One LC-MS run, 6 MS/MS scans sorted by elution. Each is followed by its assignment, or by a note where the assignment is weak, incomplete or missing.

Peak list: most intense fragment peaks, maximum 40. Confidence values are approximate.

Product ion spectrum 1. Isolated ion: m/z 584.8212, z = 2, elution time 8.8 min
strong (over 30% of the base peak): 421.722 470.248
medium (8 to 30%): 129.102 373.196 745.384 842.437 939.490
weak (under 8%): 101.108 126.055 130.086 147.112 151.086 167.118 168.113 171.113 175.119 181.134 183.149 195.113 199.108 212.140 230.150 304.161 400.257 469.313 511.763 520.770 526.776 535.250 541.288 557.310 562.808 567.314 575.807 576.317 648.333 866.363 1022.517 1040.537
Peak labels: 175.119 [y1 +R]; 304.161 [y2 +E]; 535.250 [y5 +SSG]; 648.333 [y6 +I]; 745.384 [y7 +P]; 373.196 [y7(2+)]; 842.437 [y8 +P]; 421.722 [y8(2+)]; 939.490 [y9 +P]; 470.248 [y9(2+)]; 1040.537 [y10 +T]; 520.770 [y10(2+)]; 230.150 [b2 +KT]; 511.763 [y10-H2O(2+)]; 212.140 [b2-H2O]; 101.108 [a1]; 167.118 [int(PP-CO)]; 171.113 [int(TP-CO)]; 195.113 [int(PP)]; 199.108 [int(TP)]
Candidate: KTPPPISSGER
Assignment confidence: 0.99
Theoretical neutral mass: 1167.6248 Da
Species: Akkermansia muciniphila

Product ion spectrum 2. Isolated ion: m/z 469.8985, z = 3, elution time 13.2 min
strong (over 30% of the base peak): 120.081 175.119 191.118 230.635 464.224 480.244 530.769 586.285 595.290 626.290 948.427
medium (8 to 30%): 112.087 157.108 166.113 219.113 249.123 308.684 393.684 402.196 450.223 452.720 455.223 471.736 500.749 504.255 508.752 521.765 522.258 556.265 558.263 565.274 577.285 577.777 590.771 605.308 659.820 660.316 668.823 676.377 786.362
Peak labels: 175.119 [y1 +R]; 166.113 [y2(2+) +R]; 230.635 [y3(2+) +E]; 402.196 [y6(2+) +PMD]; 452.720 [y7(2+) +T]; 590.771 [y9(2+) +FE]; 626.290 [y10(2+) +A]; 504.255 [b4]; 605.308 [b5 +T]; 948.427 [b8 +PMD]; 157.108 [y1-H2O]; 558.263 [y4-NH3]; 786.362 [y6-NH3]; 393.684 [y6-NH3(2+)]; 464.224 [precursor-NH3(3+)]; 191.118 [int(AF-CO)]; 219.113 [int(AF)]; 112.087 [imm(R-NH3)]; 120.081 [imm(F)]
Candidate: RAFETPMDERR
Assignment confidence: 0.99
Theoretical neutral mass: 1406.6725 Da
Species: Akkermansia muciniphila

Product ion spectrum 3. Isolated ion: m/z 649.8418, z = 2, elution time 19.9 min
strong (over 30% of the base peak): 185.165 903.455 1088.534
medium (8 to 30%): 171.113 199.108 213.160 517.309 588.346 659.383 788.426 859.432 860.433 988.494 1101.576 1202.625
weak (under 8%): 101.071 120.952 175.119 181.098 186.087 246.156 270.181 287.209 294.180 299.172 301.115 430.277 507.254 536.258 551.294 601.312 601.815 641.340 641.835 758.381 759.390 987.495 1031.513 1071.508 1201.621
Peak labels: 175.119 [y1 +R]; 859.432 [y8]; 987.495 [y10 +GA]; 1088.534 [y11 +T]; 1071.508 [y11-NH3]; 536.258 [y11-NH3(2+)]; 294.180 [b3-H2O]
Candidate: LPTGASGNSEPLR
Assignment confidence: 0.90
Theoretical neutral mass: 1297.6626 Da
Species: Akkermansia muciniphila

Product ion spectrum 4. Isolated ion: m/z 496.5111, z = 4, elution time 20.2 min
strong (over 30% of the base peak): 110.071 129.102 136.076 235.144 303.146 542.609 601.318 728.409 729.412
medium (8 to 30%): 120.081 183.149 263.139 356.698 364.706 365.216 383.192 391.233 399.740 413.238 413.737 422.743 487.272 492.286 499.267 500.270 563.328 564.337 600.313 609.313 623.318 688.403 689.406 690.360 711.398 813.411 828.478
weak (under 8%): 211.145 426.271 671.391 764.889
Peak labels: 764.889 [y14(2+)]; 813.411 [y15(2+) +P]; 542.609 [y15(3+)]; 110.071 [imm(H)]; 120.081 [imm(F)]
Candidate: FPLPPLHSGKTNESTTKE
Assignment confidence: 0.60
Apparently also in the isolation window: YVKTPVHF, 2+, precursor 495.77. Ions: 263.139 [b2]; 303.146 [y2]; 391.233 [b3]; 499.267 [y4]; 600.313 [y5]; 688.403 [b6]; 728.409 [y6]

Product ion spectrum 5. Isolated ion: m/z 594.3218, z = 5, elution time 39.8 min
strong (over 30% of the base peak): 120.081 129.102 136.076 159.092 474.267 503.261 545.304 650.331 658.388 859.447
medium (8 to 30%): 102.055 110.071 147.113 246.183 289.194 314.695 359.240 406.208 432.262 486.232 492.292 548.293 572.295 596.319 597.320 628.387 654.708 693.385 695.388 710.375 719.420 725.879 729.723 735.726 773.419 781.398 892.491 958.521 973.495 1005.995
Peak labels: 147.113 [y1 +K]; 246.183 [y2 +V]; 432.262 [y3 +W]; 628.387 [y5 +PV]; 314.695 [y5(2+)]; 859.447 [y8 +CGA]; 958.521 [y9 +V]; 548.293 [y10(2+) +H]; 735.726 [y19(3+)]; 773.419 [y20(3+) +L]; 406.208 [b3 +KNY]; 503.261 [b4 +P]; 650.331 [b5 +F]; 129.102 [y1-H2O]; 596.319 [y11-NH3(2+)]; 486.232 [b4-NH3]; 102.055 [imm(E)]; 110.071 [imm(H)]; 120.081 [imm(F)]; 136.076 [imm(Y)]; 159.092 [imm(W)]
Candidate: KNYPFLEDHNIKFLIHVCGAPVWVK
Assignment confidence: 0.90
Theoretical neutral mass: 2966.5629 Da
Species: Akkermansia muciniphila

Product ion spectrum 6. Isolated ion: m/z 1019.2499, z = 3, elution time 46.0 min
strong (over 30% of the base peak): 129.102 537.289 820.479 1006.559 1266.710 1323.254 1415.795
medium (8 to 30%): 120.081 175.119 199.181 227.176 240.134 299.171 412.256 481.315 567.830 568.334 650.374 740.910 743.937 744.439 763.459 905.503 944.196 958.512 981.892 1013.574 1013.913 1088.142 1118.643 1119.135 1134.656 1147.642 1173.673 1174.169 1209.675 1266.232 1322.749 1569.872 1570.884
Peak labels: 175.119 [y1 +R]; 537.289 [y5]; 650.374 [y6 +L]; 763.459 [y7 +I]; 820.479 [y8 +G]; 1006.559 [y9 +W]; 1134.656 [y10 +K]; 567.830 [y10(2+)]; 743.937 [y14(2+)]; 1173.673 [y22(2+)]; 1322.749 [y25(2+) +LNA]; 227.176 [b2 +IL]; 412.256 [b4 +GQ]; 1569.872 [b15]; 1118.643 [b21(2+)]; 1570.884 [y15-NH3]; 199.181 [a2]; 1013.574 [precursor-NH3(3+)]; 240.134 [int(PAA)]; 299.171 [int(LGQ)]; 481.315 [int(PAALK)]; 120.081 [imm(F)]; 568.334 [y10(2+) M+1]; 744.439 [y14(2+) M+1]; 1013.913 [precursor-NH3(3+) M+1]; 1119.135 [b21(2+) M+1]; 1174.169 [y22(2+) M+1]
Candidate: ILGQLNAGDLFRGLTPAALKWGILPAGHR
Assignment confidence: 0.90
Theoretical neutral mass: 3054.7243 Da
Species: Akkermansia muciniphila

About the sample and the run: This sample is of Akkermansia muciniphila ATCC BAA-835 origin. Sample conditions: strain: MucT (ATCC BAA-835); material: cells; medium: basal medium; treatment: vehicle control; time: 21 h. Digestion enzyme: trypsin. MS instrument: Orbitrap Exploris 480 | fragmentation: HCD.